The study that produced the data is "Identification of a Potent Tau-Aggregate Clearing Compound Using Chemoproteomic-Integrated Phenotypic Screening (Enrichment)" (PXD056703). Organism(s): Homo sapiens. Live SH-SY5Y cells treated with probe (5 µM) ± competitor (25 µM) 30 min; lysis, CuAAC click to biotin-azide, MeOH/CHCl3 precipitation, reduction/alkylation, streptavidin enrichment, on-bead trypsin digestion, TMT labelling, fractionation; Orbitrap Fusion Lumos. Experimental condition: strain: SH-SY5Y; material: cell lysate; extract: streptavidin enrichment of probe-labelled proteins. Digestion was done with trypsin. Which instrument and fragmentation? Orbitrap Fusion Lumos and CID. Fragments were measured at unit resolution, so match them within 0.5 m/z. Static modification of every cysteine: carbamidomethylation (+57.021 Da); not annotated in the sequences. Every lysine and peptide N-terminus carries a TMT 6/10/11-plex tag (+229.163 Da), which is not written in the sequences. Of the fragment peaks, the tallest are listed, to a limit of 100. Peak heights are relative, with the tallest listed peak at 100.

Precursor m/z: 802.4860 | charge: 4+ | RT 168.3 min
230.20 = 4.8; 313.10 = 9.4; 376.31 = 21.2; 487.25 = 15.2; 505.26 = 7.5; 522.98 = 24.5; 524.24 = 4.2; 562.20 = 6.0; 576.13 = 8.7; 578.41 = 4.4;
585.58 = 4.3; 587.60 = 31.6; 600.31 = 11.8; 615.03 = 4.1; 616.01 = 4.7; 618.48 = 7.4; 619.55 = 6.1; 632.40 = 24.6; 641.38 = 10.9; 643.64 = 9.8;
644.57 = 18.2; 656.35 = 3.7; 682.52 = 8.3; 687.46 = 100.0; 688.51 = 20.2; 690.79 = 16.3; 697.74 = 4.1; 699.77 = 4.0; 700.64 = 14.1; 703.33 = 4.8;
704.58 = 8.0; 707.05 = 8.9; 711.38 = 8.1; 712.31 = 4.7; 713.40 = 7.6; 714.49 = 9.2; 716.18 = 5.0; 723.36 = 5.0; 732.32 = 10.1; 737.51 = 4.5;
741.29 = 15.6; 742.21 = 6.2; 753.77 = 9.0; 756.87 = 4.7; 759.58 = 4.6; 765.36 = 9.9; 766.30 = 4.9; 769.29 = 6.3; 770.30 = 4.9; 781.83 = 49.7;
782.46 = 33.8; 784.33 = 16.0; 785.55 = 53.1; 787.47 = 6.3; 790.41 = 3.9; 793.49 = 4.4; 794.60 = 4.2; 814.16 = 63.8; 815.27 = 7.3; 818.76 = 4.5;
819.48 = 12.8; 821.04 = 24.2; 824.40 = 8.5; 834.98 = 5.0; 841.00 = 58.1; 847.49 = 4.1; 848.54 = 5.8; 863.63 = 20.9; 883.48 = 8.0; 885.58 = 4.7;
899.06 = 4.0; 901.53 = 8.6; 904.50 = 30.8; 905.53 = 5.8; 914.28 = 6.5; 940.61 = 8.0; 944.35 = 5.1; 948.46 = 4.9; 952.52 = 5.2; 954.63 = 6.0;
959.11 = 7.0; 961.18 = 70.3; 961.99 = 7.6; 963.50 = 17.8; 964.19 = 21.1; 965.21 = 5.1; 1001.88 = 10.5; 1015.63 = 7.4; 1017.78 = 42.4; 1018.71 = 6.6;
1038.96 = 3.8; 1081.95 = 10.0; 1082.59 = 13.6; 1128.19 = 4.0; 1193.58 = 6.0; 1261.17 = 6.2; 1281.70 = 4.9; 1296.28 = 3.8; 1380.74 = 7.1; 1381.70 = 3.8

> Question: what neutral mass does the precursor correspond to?
3205.915 Da, found by subtracting 1.00728 from the m/z and multiplying the difference by 4.

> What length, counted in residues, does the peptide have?
The peptide has 25 residues.

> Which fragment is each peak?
{"y1": 376.31, "y5²⁺": 522.98, "y6²⁺": 587.60, "y4": 687.46, "y4 iso1": 688.51, "b12²⁺": 690.79, "y8²⁺": 700.64, "b5": 711.38, "b5 iso1": 712.31, "y16³⁺": 714.49, "b13-H2O²⁺": 732.32, "b13²⁺": 741.29, "b14-H2O²⁺": 781.83, "y10²⁺": 785.55, "y11²⁺": 814.16, "b15²⁺": 819.48, "b6": 824.40, "y12²⁺ or b7-H2O": 863.63, "b17²⁺": 904.50, "y13²⁺": 914.28, "b8": 952.52, "b18²⁺": 961.18, "y14²⁺": 963.50, "b19²⁺": 1017.78, "b20²⁺": 1082.59, "y17²⁺": 1128.19, "b11": 1281.70, "b12": 1380.74, "b12 iso1": 1381.70}

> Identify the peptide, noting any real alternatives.
1) APDVVIGADTIVTVGGLILEKPVDK: 99%

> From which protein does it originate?
Probable bifunctional dTTP/UTP pyrophosphatase/methyltransferase protein (ASMTL, O95671), residues 80 to 104.